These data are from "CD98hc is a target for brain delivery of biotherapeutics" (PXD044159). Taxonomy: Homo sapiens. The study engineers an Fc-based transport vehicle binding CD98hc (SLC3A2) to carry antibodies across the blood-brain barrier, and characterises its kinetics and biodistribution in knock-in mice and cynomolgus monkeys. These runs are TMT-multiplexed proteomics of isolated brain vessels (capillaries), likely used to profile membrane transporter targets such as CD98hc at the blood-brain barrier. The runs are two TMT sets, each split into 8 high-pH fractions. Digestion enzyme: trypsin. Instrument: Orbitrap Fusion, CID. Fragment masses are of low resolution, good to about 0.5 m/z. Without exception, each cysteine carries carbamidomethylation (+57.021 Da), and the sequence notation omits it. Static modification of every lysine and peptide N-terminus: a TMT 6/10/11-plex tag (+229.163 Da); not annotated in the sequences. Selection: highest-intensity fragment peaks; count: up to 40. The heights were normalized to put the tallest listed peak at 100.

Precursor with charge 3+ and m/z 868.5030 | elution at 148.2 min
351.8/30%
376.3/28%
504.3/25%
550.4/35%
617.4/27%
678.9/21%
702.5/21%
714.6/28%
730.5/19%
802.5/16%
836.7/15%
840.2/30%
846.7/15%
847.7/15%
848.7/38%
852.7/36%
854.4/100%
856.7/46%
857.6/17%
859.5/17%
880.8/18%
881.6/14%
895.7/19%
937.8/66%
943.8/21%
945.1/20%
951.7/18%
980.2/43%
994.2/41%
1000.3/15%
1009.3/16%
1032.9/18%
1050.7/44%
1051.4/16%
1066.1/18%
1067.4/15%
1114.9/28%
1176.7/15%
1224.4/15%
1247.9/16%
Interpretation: KDPQGN[Deamidated]GTVAGFELLLQK
Posterior probability: 85%
Lower-ranked matches: KDPQ[Deamidated]GNGTVAGFELLLQK - 10%
Positional isomers that this scan does not fully resolve.
Modified residues: deamidation on N6
Monoisotopic mass: 2602.4939 Da
Mass error: -2.6 ppm
From protein: Growth arrest-specific protein 7 (GAS7, O60861)
Measured neutral mass: 2602.487 Da
Fragment ions (first sequence):
mz,ion
351.8,b2^2+
376.3,y1
504.3,y2
550.4,b6^2+
617.4,y3
678.9,b9^2+
702.5,b2
714.6,b10^2+
730.5,y4
880.8,b13^2+
937.8,b14^2+
951.7,y16^2+
994.2,b15^2+
1000.3,y17-18^2+
1009.3,y17^2+
1050.7,b16^2+
1114.9,b17^2+
1176.7,y8
1247.9,y9